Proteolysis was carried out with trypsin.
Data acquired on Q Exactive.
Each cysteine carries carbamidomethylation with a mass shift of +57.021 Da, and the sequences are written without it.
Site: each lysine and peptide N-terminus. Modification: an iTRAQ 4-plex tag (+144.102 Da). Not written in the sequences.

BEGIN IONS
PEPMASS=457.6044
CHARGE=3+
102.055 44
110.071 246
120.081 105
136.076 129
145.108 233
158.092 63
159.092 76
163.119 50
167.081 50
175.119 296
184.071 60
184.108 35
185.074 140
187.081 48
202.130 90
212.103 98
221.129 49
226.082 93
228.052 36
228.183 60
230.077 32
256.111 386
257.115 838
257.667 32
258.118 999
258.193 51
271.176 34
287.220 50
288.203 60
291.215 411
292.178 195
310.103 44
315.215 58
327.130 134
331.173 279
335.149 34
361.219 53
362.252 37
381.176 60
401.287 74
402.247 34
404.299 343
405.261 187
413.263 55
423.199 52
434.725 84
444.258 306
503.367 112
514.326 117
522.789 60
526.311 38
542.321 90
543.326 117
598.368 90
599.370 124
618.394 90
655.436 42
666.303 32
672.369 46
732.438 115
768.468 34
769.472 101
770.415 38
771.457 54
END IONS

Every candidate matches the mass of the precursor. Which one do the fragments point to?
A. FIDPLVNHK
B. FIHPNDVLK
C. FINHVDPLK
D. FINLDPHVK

Answer: B (FIHPNDVLK). Match counts for b and y ions: 4 for A, 9 for B, 4 for C and 3 for D.

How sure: very strong, 99%
Marked peaks: 110.071 imm H, 120.081 imm F, 145.108 intact tag, 291.215 y1+, 292.178 b1+, 327.130 int(PND), 404.299 y2+, 405.261 b2+, 434.725 b6++, 503.367 y3+, 514.326 a3+, 542.321 b3+, 618.394 y4+, 732.438 y5+